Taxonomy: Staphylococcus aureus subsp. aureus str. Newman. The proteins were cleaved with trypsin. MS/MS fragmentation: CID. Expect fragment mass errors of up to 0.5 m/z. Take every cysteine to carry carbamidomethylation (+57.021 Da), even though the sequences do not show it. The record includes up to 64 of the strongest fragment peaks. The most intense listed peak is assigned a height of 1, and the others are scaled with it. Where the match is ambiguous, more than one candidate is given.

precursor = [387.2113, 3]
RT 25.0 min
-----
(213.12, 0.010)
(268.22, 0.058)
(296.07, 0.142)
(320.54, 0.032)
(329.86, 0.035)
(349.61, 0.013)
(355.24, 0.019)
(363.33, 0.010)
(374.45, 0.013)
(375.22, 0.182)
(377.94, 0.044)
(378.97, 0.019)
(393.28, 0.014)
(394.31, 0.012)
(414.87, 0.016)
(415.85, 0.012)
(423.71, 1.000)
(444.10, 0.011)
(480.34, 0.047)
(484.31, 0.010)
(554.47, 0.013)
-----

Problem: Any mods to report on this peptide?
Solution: Yes. Modification list: a heavy SILAC label on K5 and a heavy SILAC label on K10.

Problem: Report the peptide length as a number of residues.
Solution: Its length is 10 residues.

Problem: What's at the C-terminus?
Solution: Lysine (K).

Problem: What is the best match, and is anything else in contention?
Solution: EALPK[Label:13C(6)15N(2)]EEAEK[Label:13C(6)15N(2)]
Confidence: 99%

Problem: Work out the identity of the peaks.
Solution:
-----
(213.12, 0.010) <unknown>
(268.22, 0.058) <unknown>
(296.07, 0.142) <b3-H2O>
(320.54, 0.032) <y8³⁺>
(329.86, 0.035) <b6-H2O²⁺>
(349.61, 0.013) <unknown>
(355.24, 0.019) <unknown>
(363.33, 0.010) <unknown>
(374.45, 0.013) <unknown>
(375.22, 0.182) <y6²⁺>
(377.94, 0.044) <unknown>
(378.97, 0.019) <unknown>
(393.28, 0.014) <unknown>
(394.31, 0.012) <unknown>
(414.87, 0.016) <unknown>
(415.85, 0.012) <unknown>
(423.71, 1.000) <y7²⁺>
(444.10, 0.011) <unknown>
(480.34, 0.047) <y8²⁺>
(484.31, 0.010) <unknown>
(554.47, 0.013) <unknown>
-----

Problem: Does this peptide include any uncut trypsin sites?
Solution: None.

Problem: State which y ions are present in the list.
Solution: y6, y7 and y8.

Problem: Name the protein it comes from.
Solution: Large ribosomal subunit protein bL12 (rplL, A6QEJ2), residues 98 to 107.

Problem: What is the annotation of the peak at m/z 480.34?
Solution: m/z 480.34 is due to y8²⁺, that is, the last 8 residues (LPKEEAEK), charge 2+.